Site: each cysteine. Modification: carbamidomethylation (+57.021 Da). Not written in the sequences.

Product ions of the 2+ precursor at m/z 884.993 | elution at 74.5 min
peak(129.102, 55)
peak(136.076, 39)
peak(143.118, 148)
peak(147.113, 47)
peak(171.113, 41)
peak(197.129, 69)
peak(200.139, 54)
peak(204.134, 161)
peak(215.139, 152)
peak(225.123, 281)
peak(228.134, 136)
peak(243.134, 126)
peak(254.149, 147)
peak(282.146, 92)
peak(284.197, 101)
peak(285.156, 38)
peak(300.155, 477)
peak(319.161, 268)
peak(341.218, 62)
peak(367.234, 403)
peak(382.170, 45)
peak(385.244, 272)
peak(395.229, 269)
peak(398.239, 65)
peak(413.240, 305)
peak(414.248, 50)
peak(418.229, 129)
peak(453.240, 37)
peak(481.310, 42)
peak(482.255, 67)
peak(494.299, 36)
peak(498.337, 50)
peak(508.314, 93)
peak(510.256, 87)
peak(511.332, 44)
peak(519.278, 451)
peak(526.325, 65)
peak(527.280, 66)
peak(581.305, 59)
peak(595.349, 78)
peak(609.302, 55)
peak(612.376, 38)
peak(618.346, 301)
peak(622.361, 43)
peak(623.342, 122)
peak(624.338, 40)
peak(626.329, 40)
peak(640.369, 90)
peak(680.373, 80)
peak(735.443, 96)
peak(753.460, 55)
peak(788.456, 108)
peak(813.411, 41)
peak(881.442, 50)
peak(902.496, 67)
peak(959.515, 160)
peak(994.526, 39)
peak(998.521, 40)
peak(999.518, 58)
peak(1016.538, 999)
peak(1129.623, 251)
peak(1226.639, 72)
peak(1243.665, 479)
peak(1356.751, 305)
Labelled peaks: 147.11 = y1 +K, 204.13 = y2 +G, 319.16 = y3 +D, 418.23 = y4 +V, 519.28 = y5 +T, 618.35 = y6 +V, 788.46 = y8 +GI, 902.50 = y9 +N, 959.52 = y10 +G, 1016.54 = y11 +G, 1129.62 = y12 +I, 1243.67 = y13 +N, 1356.75 = y14 +I, 243.13 = b2 +EL, 300.16 = b3 +G, 413.24 = b4 +I, 526.33 = b5 +I, 640.37 = b6 +N, 129.10 = y1-H2O, 998.52 = y11-H2O, 999.52 = y11-NH3, 1226.64 = y13-NH3, 225.12 = b2-H2O, 282.15 = b3-H2O, 395.23 = b4-H2O, 508.31 = b5-H2O, 622.36 = b6-H2O, 623.34 = b6-NH3, 735.44 = b7-H2O, 215.14 = a2, 385.24 = a4, 612.38 = a6, 143.12 = LG-CO internal, 171.11 = LG internal, 200.14 = IN-CO internal, 228.13 = IN internal, 284.20 = LGI internal, 285.16 = NIG internal, 341.22 = IIN internal, 398.24 = GIIN internal
What it could be:
* ELGIINIGGNGIVTVDGK, 0.99
Mods: none
Monoisotopic mass: 1767.9731 Da
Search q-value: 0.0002
From protein: 4-deoxy-L-threo-5-hexosulose-uronate ketol-isomerase (kduI, D8DVQ3)
Location: 118-135

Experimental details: In terms of species, the sample is from Segatella baroniae B14. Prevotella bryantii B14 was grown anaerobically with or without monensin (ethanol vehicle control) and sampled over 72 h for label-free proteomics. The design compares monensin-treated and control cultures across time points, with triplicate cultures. Sample details: strain: B14; material: cells; medium: M2-B. The sample was digested using trypsin. The fragmentation method was HCD, and the measurements were made on Q Exactive HF.